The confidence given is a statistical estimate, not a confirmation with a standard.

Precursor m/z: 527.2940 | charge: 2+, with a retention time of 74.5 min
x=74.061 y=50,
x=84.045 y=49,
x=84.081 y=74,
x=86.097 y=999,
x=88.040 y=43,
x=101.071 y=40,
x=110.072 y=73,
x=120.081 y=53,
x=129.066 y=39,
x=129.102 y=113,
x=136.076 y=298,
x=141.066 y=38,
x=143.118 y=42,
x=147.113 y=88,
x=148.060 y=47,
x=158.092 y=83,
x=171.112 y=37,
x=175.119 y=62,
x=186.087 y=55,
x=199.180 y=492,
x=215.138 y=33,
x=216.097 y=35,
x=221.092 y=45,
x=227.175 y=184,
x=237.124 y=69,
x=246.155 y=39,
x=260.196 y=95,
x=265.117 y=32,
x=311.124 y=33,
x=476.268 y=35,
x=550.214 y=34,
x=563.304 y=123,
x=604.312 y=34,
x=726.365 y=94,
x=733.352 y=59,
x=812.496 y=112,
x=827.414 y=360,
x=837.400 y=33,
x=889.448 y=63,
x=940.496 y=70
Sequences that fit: {"LLTYSSELK": 0.99}
Monoisotopic mass: 1052.5754 Da
Residues the ladder does not order: S6-E7
Assignments:
* 147.113 = y1
* 260.196 = y2
* 476.268 = y4
* 563.304 = y5
* 726.365 = y6
* 827.414 = y7
* 940.496 = y8
* 227.175 = b2
* 129.102 = y1-H2O
* 199.180 = a2
* 215.138 = int LT
* 237.124 = int TY-CO
* 265.117 = int TY
* 74.061 = imm T
* 84.045 = imm E-H2O
* 84.081 = imm K-NH3
* 86.097 = imm L/I
* 136.076 = imm Y

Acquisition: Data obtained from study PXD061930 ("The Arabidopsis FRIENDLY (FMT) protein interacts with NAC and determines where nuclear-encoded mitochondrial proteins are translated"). In terms of species, the sample is from Arabidopsis thaliana. The sample: material: seedlings; time: 8 days growth, 6 h biotin labelling; medium: liquid medium; extract: streptavidin-purified biotinylated proteins, on-bead trypsin digest. Enzymatic digestion was performed using trypsin. Spectra were acquired on Q Exactive Plus.